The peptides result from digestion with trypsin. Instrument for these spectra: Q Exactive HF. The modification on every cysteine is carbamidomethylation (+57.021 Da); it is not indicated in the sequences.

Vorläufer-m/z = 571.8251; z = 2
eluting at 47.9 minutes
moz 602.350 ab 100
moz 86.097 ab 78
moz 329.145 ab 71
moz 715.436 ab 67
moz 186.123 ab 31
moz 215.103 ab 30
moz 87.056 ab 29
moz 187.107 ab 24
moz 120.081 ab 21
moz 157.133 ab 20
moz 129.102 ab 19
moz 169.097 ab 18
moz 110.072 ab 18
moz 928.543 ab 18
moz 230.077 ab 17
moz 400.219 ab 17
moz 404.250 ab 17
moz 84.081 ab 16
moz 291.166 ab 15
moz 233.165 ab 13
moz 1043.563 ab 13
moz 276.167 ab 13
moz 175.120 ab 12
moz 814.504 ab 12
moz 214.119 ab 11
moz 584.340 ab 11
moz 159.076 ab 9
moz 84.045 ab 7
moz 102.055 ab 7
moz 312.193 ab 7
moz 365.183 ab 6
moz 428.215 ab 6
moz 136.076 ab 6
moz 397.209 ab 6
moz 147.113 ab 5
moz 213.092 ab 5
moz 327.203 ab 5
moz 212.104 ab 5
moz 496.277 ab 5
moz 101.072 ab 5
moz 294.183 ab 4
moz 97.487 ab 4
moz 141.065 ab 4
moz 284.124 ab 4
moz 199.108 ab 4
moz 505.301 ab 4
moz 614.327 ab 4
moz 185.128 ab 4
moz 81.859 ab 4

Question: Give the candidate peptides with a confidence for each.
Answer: VDNVLPTIGSK, probability 0.99

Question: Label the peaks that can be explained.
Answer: 602.350 y6+, 86.097 L/I immonium, 329.145 b3+, 715.436 y7+, 186.123 int. NV-CO, 215.103 b2+, 87.056 N immonium, 187.107 a2+, 129.102 y1-H2O+, 928.543 y9+, 230.077 int. DN, 400.219 a4+, 404.250 y4+, 84.081 K-NH3 immonium, 291.166 y3+, 1043.563 y10+, 814.504 y8+, 214.119 int. NV, 584.340 y6-H2O+, 312.193 int. LPT, 428.215 b4+, 147.113 y1+, 327.203 int. NVL, 294.183 int. LPT-H2O, 199.108 int. PT, 505.301 y5+

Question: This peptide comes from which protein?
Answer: Aminotransferase (dapC, A0AAJ5V954, Microbacterium maritypicum), residues 85 to 95 (not unique: other genes encoding it, 1).

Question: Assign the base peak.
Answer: Identity of m/z 602.350: y6+ - the last 6 residues (PTIGSK), charge 1+.

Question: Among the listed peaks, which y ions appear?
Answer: y1, y3, y4, y5, y6, y7, y8, y9 and y10.